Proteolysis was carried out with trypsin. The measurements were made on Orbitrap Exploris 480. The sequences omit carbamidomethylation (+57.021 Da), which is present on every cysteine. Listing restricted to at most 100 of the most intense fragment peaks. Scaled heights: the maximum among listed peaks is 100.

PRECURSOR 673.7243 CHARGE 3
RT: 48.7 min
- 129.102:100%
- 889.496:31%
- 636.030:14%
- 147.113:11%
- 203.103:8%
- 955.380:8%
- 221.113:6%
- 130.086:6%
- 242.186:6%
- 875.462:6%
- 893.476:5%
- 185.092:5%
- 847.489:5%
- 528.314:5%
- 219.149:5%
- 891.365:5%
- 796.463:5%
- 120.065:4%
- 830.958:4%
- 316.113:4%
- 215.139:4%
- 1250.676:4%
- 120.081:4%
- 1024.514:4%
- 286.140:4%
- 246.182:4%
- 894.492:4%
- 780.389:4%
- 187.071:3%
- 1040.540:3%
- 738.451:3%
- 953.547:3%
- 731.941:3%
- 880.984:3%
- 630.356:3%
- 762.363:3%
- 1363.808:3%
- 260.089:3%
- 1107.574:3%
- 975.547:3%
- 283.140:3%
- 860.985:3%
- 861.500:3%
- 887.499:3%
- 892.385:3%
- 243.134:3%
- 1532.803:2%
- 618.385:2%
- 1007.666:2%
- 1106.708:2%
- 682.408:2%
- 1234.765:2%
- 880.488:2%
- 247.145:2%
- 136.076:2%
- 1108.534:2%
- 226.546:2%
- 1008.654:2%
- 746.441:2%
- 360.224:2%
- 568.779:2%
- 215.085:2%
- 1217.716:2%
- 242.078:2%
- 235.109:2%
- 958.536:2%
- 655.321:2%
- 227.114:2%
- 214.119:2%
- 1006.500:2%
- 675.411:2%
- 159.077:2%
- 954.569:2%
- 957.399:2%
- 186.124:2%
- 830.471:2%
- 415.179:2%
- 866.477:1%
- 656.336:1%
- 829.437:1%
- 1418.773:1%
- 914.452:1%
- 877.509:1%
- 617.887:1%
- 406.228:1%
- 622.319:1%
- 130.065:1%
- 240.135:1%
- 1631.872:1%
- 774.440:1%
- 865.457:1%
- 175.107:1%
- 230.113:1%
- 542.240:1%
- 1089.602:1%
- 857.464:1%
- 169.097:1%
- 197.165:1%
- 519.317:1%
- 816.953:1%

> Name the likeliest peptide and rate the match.
IKGEEVEQVIRPLPANVK
Chance of being right: 99%
Other candidates: n/a

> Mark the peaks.
147.113	y1
246.182	y2
360.224	y3
528.314	y5
738.451	y7
1106.708	y10
1234.765	y11
617.887	y11 2+
1363.808	y12
682.408	y12 2+
731.941	y13 2+
796.463	y14 2+
860.985	y15 2+
889.496	y16 2+
953.547	y17 2+
636.030	y17 3+
242.186	b2
830.471	b15 2+
887.499	b16 2+
129.102	y1-H2O
130.086	y1-NH3
880.488	y16-H2O 2+
880.984	y16-NH3 2+
283.140	internal PAN
316.113	internal GEE
Apparently also in the isolation window: DGSLQTQVLTSAK (2+, m/z 674.36): b3 260.089, y4 406.228, y5 519.317, y6 618.385, y7 746.441, y8 847.489, y9 975.547